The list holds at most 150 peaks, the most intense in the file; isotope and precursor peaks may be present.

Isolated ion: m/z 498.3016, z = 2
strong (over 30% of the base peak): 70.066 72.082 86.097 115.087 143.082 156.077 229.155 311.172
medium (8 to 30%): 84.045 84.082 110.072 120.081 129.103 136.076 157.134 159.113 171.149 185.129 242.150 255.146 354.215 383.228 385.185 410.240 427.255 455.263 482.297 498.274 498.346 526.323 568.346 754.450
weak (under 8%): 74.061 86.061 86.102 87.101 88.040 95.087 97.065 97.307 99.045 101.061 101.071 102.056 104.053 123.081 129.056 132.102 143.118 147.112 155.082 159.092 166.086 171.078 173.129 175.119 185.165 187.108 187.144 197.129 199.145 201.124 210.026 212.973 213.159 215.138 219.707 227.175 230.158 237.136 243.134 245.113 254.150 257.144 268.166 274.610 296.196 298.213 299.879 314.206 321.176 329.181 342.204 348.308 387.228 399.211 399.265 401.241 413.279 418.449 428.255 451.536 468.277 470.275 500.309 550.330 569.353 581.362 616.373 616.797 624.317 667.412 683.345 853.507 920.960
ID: [Carbamyl]-VVSVLTVVH
How sure: good, 90%
Modified residues: carbamylation on the N-terminus; Molecular formula: C45H78N12O13; Mass error: +7.5 ppm; Matched intensity: 61%; Cleavages seen: 8 of 8; Source protein: Immunoglobulin heavy constant gamma 2 (IGHG2, P01859); Order taken from the database: none
Fragment ions: immonium L/I (86.10), immonium V (72.08), b1 (143.08), a1 (115.09), y1 (156.08), b3-H2O (311.17), y2 (255.15), y5 (568.35), b2 (242.15), immonium H (110.07), y7 (754.45), y4 (455.26), internal-VV-CO (171.15), y8^2 (427.26), b4-H2O (410.24), y3 (354.22), internal-VS-CO (159.11), internal-TV (201.12), internal-VLT-H2O (296.20), internal-VV (199.15), y6 (667.41), y8 (853.51), internal-VS (187.11), b3 (329.18), internal-TV-CO (173.13), internal-VLT (314.21), immonium T (74.06), internal-VL (213.16), internal-LT-H2O (197.13), internal-VLTV (413.28), internal-SVLT (401.24), internal-VL-CO (185.17), immonium L/I+i (87.10), y2-H2O (237.14), internal-LT (215.14), y5+i (569.35), internal-LT-CO (187.14), y5-H2O (550.33)

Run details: Biological source: Homo sapiens. Recorded for this sample: material: lung tissue; clinical group: adjacent non-malignant lung tissue; method: nanoLC-MS/MS, Q Exactive Plus, data-dependent, label-free. Note that fragmentation was by HCD.